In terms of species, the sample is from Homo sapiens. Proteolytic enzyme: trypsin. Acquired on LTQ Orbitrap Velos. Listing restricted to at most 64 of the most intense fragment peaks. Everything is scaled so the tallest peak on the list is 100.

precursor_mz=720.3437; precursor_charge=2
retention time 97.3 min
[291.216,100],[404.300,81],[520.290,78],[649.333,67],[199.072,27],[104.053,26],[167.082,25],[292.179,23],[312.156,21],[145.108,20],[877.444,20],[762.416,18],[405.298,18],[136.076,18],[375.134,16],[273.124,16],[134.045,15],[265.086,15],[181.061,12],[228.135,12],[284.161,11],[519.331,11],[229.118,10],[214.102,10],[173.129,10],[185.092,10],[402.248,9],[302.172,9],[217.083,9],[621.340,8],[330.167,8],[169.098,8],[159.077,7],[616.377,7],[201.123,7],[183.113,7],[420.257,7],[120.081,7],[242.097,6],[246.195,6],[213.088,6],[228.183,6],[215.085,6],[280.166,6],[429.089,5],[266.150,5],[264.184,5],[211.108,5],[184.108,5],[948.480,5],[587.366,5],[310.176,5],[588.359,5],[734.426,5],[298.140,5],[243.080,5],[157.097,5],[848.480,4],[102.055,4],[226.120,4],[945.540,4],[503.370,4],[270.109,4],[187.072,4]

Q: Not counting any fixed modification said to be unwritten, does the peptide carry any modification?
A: Yes: an iTRAQ 4-plex tag on the N-terminus.

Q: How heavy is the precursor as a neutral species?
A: 1438.673 Da, calculated as (m/z − 1.00728) × 2.

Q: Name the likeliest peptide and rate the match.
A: [+144.1021]-FLDELDAVQMD
Confidence in the match: 0.99

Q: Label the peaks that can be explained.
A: imm. E at 102.055, imm. M at 104.053, imm. F at 120.081, y1+ at 134.045, intact tag at 145.108, a1+ at 264.184, y2+ at 265.086, b1+ at 292.179, y3-H2O+ at 375.134, b3+ at 520.290, a4+ at 621.340, b4+ at 649.333, a5+ at 734.426, b5+ at 762.416, b6+ at 877.444, b7+ at 948.480